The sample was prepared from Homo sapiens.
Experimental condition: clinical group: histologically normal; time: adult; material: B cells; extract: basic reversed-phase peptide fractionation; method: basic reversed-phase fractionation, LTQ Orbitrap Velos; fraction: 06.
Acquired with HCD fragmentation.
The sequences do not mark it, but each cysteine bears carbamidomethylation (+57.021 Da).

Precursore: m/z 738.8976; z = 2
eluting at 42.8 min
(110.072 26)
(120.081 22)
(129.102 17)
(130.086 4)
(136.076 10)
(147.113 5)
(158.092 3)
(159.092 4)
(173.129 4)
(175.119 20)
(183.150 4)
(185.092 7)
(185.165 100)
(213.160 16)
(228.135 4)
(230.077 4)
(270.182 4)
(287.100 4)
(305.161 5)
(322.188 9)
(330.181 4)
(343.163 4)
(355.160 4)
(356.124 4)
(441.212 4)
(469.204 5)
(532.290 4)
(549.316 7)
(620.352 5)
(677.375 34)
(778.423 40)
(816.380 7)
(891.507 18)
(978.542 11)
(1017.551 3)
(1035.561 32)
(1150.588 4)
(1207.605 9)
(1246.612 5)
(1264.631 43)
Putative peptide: VIGGDGSLTGANIFR
Posterior probability: 50%
Other contenders: VIGGDGSLTGANLFR (confidence 50%)
I/L variants: identical fragment masses.
Matched peaks (first sequence):
(110.072 26) ?
(120.081 22) immonium F
(129.102 17) ?
(130.086 4) ?
(136.076 10) ?
(147.113 5) ?
(158.092 3) y1-NH3
(159.092 4) ?
(173.129 4) ?
(175.119 20) y1
(183.150 4) ?
(185.092 7) ?
(185.165 100) a2
(213.160 16) b2
(228.135 4) int. NI
(230.077 4) int. GGD
(270.182 4) b3
(287.100 4) int. GGDG
(305.161 5) y2-NH3
(322.188 9) y2
(330.181 4) ?
(343.163 4) int. IGGD
(355.160 4) ?
(356.124 4) ?
(441.212 4) ?
(469.204 5) ?
(532.290 4) y4-NH3
(549.316 7) y4
(620.352 5) y5
(677.375 34) y6
(778.423 40) y7
(816.380 7) ?
(891.507 18) y8
(978.542 11) y9
(1017.551 3) y10-H2O
(1035.561 32) y10
(1150.588 4) y11
(1207.605 9) y12
(1246.612 5) y13-H2O
(1264.631 43) y13